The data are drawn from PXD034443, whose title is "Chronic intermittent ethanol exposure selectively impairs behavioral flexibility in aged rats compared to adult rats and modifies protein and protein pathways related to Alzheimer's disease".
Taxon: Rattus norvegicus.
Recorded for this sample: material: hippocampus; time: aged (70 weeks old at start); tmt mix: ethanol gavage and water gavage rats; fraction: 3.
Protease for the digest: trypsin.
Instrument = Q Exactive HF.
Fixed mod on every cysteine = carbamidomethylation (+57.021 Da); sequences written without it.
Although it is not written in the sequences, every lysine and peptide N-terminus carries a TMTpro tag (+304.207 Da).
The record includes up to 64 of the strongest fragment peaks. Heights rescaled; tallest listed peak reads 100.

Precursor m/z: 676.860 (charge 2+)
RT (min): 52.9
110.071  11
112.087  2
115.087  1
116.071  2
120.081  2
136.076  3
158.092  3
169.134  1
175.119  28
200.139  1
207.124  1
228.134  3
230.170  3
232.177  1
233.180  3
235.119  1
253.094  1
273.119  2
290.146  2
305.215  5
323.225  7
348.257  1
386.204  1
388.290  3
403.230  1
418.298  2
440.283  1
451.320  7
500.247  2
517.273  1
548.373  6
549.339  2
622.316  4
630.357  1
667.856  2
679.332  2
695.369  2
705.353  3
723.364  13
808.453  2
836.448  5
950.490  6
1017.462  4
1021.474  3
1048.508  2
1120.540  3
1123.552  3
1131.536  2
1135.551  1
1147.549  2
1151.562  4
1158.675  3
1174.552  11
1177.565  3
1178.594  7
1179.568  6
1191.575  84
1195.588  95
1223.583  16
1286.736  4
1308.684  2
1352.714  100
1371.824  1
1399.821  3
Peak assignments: 175.119 y1, 290.146 y2, 403.230 y3, 517.273 y4, 630.357 y5, 622.316 b3, 723.364 b4, 836.448 b5, 950.490 b6, 1178.594 b8, 158.092 y1-NH3, 273.119 y2-NH3, 386.204 y3-NH3, 500.247 y4-NH3, 705.353 b4-H2O, 440.283 a1, 695.369 a4, 808.453 a5, 667.856 precursor-H2O 2+, 1352.714 precursor, 112.087 immonium R-NH3, 136.076 immonium Y, 305.215 whole tag
Rank 1: YN[Ammonia-loss]GTLNLDR, probability 0.75
Observed mass: 1351.705 Da